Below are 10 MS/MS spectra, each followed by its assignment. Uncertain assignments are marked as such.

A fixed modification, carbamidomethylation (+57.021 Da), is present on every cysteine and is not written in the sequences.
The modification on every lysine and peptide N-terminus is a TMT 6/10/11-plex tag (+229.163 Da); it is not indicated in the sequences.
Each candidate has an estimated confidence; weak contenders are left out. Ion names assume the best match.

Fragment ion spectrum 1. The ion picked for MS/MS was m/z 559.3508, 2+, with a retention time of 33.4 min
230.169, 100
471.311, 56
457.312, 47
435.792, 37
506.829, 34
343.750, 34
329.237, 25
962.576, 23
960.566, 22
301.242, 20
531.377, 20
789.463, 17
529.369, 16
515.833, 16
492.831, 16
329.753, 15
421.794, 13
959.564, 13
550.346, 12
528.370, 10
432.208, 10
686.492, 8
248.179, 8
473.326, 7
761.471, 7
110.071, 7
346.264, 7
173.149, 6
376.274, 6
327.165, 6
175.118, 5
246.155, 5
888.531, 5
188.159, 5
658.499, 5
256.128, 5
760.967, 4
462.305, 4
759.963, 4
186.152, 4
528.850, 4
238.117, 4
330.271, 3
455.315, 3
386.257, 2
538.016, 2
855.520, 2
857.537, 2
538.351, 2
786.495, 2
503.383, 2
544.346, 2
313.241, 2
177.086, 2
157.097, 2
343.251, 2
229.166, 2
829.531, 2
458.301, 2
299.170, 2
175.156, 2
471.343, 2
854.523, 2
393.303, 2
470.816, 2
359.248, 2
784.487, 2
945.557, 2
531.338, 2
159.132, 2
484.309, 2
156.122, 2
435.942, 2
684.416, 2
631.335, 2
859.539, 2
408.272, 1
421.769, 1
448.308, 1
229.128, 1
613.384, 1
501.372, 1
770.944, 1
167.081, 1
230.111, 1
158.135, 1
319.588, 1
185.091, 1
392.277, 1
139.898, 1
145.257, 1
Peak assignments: none made
Matches: unknown

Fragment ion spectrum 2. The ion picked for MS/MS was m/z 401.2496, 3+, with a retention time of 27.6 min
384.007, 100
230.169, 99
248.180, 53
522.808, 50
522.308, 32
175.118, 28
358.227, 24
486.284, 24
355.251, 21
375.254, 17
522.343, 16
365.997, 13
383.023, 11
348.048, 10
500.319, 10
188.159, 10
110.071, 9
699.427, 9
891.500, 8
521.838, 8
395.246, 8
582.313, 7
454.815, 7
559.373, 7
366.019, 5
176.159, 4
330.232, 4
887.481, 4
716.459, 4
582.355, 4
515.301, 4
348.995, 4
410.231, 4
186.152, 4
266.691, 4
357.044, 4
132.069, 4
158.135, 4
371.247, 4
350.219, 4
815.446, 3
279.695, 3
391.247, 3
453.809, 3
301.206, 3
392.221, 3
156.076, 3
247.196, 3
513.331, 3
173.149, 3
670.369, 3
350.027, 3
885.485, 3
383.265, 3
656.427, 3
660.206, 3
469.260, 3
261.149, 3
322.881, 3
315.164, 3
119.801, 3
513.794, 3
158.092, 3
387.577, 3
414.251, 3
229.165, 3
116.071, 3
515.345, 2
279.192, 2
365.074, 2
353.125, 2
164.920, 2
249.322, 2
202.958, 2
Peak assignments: none made
Matches: unidentified

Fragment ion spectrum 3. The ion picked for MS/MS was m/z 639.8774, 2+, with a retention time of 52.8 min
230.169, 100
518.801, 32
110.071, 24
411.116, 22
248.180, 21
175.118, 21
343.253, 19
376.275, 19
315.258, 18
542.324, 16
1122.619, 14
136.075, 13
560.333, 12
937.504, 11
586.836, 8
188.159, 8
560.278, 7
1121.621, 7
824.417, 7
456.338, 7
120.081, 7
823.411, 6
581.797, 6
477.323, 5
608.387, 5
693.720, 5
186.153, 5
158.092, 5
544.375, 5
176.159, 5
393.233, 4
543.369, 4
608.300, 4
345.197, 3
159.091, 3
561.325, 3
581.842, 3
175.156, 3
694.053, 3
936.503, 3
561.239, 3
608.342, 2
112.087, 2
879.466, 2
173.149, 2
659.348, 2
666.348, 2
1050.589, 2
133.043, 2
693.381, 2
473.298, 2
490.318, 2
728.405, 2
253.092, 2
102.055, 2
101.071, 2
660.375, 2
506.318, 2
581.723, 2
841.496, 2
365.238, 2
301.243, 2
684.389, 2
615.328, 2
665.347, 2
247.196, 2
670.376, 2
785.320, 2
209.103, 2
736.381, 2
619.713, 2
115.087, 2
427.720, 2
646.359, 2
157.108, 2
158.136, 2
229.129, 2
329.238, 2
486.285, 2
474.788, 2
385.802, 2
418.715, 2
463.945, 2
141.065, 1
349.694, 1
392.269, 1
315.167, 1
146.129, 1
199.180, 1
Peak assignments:
230.169 intact tag
343.253 b(1)
376.275 y(1)
315.258 a(1)
456.338 b(2)
823.411 y(5)
543.369 b(3)
936.503 y(6)
133.043 Imm-C(cam)
102.055 Imm-E
665.347 y(3)
736.381 y(4)
Matches: {"ILSACEK": "favoured, 65%", "none of these": "outside chance, 35%"}

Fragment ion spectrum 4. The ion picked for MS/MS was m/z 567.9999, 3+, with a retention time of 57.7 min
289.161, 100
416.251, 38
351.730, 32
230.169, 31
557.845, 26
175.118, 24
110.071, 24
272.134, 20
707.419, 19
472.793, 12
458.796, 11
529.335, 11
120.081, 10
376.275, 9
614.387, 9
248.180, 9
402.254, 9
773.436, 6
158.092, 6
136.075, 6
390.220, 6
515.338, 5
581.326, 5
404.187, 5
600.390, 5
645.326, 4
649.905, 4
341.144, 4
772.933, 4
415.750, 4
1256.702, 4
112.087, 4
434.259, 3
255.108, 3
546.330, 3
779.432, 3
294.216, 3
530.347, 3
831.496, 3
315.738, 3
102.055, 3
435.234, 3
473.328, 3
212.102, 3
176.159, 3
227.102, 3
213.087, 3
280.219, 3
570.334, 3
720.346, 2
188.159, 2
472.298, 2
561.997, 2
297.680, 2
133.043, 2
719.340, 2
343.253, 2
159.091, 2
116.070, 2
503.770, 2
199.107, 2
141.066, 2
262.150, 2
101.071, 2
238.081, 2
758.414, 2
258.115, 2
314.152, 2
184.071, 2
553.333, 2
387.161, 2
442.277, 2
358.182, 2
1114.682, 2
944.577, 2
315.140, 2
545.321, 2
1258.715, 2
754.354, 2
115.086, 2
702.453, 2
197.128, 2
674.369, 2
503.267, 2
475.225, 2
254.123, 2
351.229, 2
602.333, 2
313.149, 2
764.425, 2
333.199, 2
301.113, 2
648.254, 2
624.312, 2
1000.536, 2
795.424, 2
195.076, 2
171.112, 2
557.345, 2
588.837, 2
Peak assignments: none made
Matches: no peptide assigned

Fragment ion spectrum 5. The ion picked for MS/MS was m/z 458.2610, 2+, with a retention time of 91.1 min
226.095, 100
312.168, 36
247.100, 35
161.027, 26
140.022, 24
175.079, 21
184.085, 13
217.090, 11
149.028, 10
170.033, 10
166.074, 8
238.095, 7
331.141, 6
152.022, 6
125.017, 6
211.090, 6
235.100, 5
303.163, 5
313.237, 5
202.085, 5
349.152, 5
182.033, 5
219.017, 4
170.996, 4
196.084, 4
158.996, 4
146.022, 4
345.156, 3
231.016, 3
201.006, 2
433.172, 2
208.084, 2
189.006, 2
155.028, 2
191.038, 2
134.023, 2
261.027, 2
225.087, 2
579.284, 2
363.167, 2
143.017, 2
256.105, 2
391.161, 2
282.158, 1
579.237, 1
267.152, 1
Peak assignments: none made
Matches: no reliable match

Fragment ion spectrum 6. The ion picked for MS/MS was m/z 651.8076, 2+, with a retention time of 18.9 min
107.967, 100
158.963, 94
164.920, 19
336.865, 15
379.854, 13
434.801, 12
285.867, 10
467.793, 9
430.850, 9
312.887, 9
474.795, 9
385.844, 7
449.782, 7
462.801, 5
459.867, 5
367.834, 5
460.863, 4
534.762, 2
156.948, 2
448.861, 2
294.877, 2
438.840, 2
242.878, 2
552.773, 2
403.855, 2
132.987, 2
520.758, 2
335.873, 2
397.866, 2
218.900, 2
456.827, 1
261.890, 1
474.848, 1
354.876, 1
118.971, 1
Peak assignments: none made
Matches: unknown

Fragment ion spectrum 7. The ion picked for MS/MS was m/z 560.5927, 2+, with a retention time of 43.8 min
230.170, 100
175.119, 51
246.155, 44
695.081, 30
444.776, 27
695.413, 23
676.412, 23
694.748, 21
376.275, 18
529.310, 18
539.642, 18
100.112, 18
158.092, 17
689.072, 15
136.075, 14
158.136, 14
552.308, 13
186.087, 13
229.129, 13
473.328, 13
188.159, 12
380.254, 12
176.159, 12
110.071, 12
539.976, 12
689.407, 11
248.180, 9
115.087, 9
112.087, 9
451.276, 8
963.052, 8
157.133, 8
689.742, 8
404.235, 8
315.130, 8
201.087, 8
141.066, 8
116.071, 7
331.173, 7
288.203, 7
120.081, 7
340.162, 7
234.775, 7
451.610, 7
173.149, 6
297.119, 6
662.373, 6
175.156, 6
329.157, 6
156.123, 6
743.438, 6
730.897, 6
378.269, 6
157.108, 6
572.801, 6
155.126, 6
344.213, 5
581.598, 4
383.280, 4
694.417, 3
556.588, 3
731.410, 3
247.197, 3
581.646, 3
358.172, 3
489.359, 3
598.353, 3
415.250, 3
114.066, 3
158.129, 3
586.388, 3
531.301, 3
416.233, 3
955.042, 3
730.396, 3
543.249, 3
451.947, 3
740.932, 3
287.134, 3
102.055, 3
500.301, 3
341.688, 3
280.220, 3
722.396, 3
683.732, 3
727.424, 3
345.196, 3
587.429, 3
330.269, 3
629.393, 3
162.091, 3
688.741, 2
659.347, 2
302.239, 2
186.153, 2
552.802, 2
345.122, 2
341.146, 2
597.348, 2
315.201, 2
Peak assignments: none made
Matches: unknown

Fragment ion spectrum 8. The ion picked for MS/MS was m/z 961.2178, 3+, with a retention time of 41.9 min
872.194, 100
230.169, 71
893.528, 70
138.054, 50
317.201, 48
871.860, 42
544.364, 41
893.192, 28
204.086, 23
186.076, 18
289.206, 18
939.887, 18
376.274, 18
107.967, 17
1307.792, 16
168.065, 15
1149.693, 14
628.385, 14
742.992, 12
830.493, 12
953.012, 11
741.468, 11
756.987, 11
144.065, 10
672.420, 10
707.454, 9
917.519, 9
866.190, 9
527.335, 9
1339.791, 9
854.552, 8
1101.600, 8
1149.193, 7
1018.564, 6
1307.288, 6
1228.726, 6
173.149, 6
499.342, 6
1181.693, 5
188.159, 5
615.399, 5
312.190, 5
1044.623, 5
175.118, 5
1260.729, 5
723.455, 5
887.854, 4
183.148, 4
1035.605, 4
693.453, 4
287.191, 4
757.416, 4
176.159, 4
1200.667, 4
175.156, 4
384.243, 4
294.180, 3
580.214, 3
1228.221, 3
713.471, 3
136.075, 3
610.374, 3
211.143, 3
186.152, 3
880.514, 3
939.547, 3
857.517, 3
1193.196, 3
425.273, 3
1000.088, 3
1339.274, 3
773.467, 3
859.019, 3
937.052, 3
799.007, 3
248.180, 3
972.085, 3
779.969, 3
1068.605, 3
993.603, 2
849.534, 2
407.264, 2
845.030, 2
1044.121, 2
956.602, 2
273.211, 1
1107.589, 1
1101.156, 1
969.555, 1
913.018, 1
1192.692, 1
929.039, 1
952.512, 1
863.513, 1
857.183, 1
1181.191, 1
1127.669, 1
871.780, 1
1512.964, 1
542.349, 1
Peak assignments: none made
Matches: no peptide assigned

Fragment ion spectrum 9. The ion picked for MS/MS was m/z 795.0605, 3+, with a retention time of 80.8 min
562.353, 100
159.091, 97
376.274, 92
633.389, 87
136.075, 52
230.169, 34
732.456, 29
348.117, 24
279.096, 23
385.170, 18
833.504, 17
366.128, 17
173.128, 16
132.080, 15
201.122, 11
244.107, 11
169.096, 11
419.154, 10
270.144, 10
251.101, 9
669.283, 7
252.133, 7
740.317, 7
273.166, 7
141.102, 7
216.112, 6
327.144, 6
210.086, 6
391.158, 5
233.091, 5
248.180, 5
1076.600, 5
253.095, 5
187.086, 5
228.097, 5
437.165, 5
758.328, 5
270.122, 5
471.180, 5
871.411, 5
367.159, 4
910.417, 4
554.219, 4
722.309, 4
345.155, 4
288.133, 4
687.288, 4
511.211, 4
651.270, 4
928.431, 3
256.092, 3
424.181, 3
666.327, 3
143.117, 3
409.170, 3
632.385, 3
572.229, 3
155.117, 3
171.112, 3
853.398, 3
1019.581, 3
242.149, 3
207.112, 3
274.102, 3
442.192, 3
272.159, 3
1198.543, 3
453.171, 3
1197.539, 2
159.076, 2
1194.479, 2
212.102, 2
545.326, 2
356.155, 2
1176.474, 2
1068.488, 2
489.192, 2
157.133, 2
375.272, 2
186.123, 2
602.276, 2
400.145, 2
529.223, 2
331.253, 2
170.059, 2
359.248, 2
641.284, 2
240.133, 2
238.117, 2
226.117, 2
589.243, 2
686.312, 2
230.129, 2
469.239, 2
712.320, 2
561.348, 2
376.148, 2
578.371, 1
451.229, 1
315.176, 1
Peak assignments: none made
Matches: no confident match

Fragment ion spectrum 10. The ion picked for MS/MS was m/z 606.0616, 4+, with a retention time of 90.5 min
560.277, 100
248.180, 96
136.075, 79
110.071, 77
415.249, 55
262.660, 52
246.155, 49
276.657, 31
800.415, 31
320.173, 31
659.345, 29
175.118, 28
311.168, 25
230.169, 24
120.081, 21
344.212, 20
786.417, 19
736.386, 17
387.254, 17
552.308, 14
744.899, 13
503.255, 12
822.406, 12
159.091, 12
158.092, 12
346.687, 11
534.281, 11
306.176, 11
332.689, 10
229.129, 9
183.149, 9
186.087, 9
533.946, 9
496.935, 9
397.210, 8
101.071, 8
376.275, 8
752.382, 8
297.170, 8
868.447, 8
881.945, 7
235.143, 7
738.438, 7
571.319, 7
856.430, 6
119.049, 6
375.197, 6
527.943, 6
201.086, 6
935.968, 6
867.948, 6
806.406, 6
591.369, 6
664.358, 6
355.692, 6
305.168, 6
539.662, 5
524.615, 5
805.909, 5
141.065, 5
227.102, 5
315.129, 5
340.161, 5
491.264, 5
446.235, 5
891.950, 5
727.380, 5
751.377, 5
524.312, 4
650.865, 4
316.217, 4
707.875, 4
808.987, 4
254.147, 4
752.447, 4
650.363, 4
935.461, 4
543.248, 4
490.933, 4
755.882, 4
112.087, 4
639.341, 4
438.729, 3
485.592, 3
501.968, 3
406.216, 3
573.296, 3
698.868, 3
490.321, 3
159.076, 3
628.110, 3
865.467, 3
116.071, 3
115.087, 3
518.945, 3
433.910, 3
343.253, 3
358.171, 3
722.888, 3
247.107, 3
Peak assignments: none made
Matches: not identified

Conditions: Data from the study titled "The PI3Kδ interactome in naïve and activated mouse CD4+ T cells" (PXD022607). Sample organism: Mus musculus. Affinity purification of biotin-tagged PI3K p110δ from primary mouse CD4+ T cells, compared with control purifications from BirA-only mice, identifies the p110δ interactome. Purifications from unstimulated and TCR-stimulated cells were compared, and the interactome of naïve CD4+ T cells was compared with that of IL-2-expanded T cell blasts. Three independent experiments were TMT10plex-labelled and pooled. Conditions of this sample: material: CD4+ T cell blasts; extract: streptavidin affinity purification; mixed: p110δ-AviTag vs control pull-down, unstimulated vs TCR-stimulated. Proteins were cut into peptides with trypsin. Instrument: Q Exactive Plus, HCD.